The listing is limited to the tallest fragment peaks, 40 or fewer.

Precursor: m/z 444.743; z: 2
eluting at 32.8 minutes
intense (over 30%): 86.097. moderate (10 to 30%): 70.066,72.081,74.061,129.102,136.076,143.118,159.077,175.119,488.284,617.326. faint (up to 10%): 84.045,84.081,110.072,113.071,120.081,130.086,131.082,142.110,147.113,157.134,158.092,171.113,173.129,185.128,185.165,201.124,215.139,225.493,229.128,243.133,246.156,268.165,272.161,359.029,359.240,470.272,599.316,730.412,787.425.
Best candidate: TGLEELAR
Confidence: 99%
Chemical formula: C37H65N11O14 | Calculated monoisotopic mass: 887.4712 Da | Bonds covered: 7 of 7 | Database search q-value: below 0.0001 | Protein: Bifunctional purine biosynthesis protein PurH (purH, A0ABY6IB58) | Position in protein: 22-29 | Taxon: Streptomyces peucetius | Order taken from the database: none
Peak labels:
74.061 a1
84.045 imm. E-H2O
86.097 imm. L/I
131.082 a2
143.118 internal-GL-CO
157.134 internal-LA-CO
158.092 y1-NH3
159.077 b2
171.113 internal-GL
175.119 y1
185.128 internal-LA
215.139 internal-LE-CO
229.128 y2-NH3
243.133 internal-LE
246.156 y2
272.161 b3
359.240 y3
470.272 y4-H2O
488.284 y4
599.316 y5-H2O
617.326 y5
730.412 y6
787.425 y7

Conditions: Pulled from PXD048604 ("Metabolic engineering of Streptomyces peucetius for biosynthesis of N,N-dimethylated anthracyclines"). Sample from Streptomyces peucetius subsp. caesius. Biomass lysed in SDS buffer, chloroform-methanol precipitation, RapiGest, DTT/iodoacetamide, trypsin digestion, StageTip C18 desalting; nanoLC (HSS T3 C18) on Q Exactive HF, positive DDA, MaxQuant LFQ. The digest was prepared with trypsin. MS instrument: Q Exactive HF | fragmentation: HCD.